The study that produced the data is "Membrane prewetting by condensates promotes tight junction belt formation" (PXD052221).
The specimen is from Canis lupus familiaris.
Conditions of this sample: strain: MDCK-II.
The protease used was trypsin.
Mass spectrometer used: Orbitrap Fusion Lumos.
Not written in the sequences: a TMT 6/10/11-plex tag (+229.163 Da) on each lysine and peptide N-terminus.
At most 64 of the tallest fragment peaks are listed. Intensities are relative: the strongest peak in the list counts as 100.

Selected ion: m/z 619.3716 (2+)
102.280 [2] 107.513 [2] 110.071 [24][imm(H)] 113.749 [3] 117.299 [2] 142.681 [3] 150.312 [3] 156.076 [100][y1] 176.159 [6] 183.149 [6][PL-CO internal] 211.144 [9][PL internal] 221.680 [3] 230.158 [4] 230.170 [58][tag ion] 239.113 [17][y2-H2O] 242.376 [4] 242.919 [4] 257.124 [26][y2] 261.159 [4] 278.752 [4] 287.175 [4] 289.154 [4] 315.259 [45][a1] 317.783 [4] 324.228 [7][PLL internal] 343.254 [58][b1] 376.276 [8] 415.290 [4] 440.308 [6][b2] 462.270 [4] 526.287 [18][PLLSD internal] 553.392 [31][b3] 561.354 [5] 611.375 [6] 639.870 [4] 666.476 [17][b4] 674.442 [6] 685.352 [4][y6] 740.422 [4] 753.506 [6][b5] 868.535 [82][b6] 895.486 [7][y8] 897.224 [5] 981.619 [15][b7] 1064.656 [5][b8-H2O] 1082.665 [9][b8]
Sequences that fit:
  IPLLSDLTH (prob. 99%)
Modifications: only the fixed ones; Elemental formula: C54[13C]4H97N12[15N]O16; Error: +0.5 ppm; Explained intensity: 85%; Bonds covered: 8 of 8; Species: Canis lupus; Specificity: one end was not made by the enzyme; Order not shown by the fragments: none